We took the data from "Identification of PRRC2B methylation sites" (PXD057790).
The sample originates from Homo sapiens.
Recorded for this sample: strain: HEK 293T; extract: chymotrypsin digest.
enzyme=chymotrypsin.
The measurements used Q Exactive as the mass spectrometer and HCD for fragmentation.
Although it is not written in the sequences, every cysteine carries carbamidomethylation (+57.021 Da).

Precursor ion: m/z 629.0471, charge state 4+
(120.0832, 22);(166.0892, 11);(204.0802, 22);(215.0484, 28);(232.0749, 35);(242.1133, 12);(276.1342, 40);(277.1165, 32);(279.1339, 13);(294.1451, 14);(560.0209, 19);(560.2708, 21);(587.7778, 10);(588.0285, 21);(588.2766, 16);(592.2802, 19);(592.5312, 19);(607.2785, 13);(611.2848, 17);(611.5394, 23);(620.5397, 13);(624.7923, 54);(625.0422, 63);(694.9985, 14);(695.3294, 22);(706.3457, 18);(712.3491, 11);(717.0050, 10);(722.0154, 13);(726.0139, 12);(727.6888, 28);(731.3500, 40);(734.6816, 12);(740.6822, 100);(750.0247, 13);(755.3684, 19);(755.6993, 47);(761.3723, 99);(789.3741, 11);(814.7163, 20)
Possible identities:
- ACTSIHGDRSQRDREEALHQF - 0.90
Modifications: only the fixed ones | Theoretical neutral mass: 2512.1626 Da | Precursor mass error: -1.3 ppm | Share of listed intensity explained: 63% | Cleavages seen: 7 of 20 | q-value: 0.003 | Observed mass: 2512.159 Da
Peak annotations:
immonium F 120.0832
y1 166.0892
a2 204.0802
b2 232.0749
y2-H2O 276.1342
y2-NH3 277.1165
y2 294.1451
b11^2 607.2785
y20^4 611.2848
y20^4+i 611.5394
prec-NH3^4 624.7923
prec-NH3^4+i 625.0422
b18^3 694.9985
b18^3+i 695.3294
y11-NH3^2 706.3457
y18^3 727.6888
b19^3 740.6822
y19^3 761.3723
y20^3 814.7163